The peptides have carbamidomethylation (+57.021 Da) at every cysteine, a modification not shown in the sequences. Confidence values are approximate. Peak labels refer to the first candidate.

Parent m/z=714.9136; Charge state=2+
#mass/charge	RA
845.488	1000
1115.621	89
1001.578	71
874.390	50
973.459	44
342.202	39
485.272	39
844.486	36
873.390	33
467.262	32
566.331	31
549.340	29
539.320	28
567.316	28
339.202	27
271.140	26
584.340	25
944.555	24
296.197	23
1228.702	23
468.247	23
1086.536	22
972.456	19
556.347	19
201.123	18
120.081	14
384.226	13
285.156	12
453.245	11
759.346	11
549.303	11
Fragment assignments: 845.488 is y8; 1115.621 is y11; 1001.578 is y10; 485.272 is b5; 467.262 is b5-18; 566.331 is b6-18; 549.340 is y5; 567.316 is b6-17; 339.202 is y3; 271.140 is internal-NGV; 584.340 is b6; 944.555 is y9; 296.197 is b3-18; 1228.702 is y12; 468.247 is b5-17; 556.347 is a6; 201.123 is b2; 384.226 is internal-LNGV; 285.156 is internal-LNG
Best candidate: VTLNGVPAQPLGPR[Label:13C(6)15N(4)]
Estimated confidence: 0.99
PTMs: a heavy SILAC label on R14; Chemical formula: C57[13C]6H107N15[15N]4O18; Theoretical neutral mass: 1427.8124 Da; Precursor mass error: +0.2 ppm; Precursor neutral mass: 1427.813 Da; Order not fixed by the main ion series: V1-T2, P7-Q9, P10-L11, G12-R14

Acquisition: Sample species: Homo sapiens. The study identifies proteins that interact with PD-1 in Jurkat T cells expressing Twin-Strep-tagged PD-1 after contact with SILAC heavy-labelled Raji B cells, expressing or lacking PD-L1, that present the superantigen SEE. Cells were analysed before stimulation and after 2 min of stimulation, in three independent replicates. The peptides result from digestion with trypsin. Instrument for these spectra: Orbitrap Fusion Lumos. The software merged each recognised isotope cluster into one peak at charge 1.